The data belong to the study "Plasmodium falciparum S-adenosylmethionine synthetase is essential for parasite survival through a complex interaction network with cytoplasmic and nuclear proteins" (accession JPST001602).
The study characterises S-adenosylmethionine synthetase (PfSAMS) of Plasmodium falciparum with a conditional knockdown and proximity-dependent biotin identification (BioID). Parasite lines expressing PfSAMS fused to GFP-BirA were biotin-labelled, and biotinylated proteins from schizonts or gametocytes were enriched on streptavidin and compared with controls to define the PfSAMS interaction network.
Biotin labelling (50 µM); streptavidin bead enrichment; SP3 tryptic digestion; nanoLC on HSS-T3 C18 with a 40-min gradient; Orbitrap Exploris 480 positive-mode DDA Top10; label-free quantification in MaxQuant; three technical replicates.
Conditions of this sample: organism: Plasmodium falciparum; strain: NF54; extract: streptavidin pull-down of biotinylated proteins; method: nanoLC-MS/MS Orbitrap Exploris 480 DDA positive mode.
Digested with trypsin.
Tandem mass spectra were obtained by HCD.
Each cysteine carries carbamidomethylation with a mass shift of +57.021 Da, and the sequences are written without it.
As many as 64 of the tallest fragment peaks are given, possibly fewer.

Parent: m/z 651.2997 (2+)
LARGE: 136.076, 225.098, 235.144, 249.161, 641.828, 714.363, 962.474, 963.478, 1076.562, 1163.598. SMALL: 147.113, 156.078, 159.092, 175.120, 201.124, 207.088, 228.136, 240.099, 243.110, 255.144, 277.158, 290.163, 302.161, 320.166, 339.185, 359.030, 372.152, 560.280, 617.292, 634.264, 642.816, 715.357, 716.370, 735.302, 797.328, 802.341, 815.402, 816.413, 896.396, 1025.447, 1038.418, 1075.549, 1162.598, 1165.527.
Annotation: {"147.113": "y1", "634.264": "y5", "797.328": "y6", "896.396": "y7", "1025.447": "y8", "277.158": "b2", "249.161": "a2", "136.076": "Imm-Y"}
Best candidate: LYEVYEDNEK, probability 99%
Modifications: none; Elemental formula: C58H84N12O22; Calculated monoisotopic mass: 1300.5823 Da; Bonds covered: 5 of 9; Precursor neutral mass: 1300.585 Da; Stretches of unproven order: L1-Y2, E6-E9